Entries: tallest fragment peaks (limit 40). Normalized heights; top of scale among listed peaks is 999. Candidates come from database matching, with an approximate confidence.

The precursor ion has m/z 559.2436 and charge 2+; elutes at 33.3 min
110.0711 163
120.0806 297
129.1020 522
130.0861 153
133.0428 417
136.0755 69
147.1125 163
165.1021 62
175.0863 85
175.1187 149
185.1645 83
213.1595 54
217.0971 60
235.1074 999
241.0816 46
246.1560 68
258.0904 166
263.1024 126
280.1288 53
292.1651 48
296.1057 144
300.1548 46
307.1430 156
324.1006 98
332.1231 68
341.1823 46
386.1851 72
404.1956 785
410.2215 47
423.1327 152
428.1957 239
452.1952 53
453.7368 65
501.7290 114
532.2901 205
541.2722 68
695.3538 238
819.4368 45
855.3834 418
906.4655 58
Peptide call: DFC(cam)YKPC(cam)K
Confidence: 0.99
Mods: carbamidomethylation on C3 and carbamidomethylation on C7; Theoretical neutral mass: 1116.4732 Da; Explained intensity: 82%; Cleavages seen: 7 of 7; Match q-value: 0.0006; Precursor neutral mass: 1116.473 Da
Peak assignments:
147.1125: y1
307.1430: y2
404.1956: y3
532.2901: y4
695.3538: y5
855.3834: y6
428.1957: y6^2
501.7290: y7^2
263.1024: b2
423.1327: b3
129.1020: y1-H2O
130.0861: y1-NH3
386.1851: y3-H2O
235.1074: a2
258.0904: internal PC(cam)
292.1651: internal YK
296.1057: internal C(cam)Y-CO
324.1006: internal C(cam)Y
452.1952: internal C(cam)YK
120.0806: immonium F
133.0428: immonium C(cam)
136.0755: immonium Y

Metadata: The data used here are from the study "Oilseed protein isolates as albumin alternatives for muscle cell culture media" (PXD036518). Proteolytic enzyme: trypsin. Fragmentation: HCD; instrument: Orbitrap Exploris 480.